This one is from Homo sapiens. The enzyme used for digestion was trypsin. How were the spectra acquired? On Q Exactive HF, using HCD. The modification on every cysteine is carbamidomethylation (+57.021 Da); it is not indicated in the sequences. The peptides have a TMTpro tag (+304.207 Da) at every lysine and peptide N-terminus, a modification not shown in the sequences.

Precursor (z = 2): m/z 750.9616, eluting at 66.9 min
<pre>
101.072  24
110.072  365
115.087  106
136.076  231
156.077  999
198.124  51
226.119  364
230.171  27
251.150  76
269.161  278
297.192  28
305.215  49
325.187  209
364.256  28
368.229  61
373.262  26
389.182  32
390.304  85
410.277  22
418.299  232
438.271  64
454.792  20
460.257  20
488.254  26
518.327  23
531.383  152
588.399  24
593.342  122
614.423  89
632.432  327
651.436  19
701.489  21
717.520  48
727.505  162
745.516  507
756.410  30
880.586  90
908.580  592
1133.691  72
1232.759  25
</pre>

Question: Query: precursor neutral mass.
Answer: Mass (neutral) 1499.909 Da, computed as (m/z − 1.00728) × 2.

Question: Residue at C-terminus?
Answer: It is histidine (H).

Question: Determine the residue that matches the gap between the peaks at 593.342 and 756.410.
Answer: Peak-to-peak difference 163.068; matches tyrosine (Y), residue mass 163.063.

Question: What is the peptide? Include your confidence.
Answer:
- ILTIYPQVLH (secure)

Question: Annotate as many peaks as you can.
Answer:
mz,ion
101.07,immonium Q
110.07,immonium H
136.08,immonium Y
156.08,y1
198.12,internal PQ-CO
226.12,internal PQ
251.15,y2-H2O
269.16,y2
305.22,cleaved tag
325.19,internal PQV
368.23,y3
389.18,internal YPQ
390.30,a1
418.30,b1
438.27,internal PQVL
488.25,internal YPQV
531.38,b2
593.34,y5
614.42,b3-H2O
632.43,b3
717.52,a4
727.51,b4-H2O
745.52,b4
756.41,y6
880.59,a5
908.58,b5
1133.69,b7
1232.76,b8

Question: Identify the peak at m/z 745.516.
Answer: The signal at m/z 745.516 is annotated b4: the first 4 residues (ILTI), charge 1+.

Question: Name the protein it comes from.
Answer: E3 ubiquitin-protein ligase RNF213 (RNF213, Q63HN8), residues 3831 to 3840.

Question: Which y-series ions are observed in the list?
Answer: y1, y2, y3, y5 and y6.

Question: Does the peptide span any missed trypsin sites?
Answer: Zero missed sites.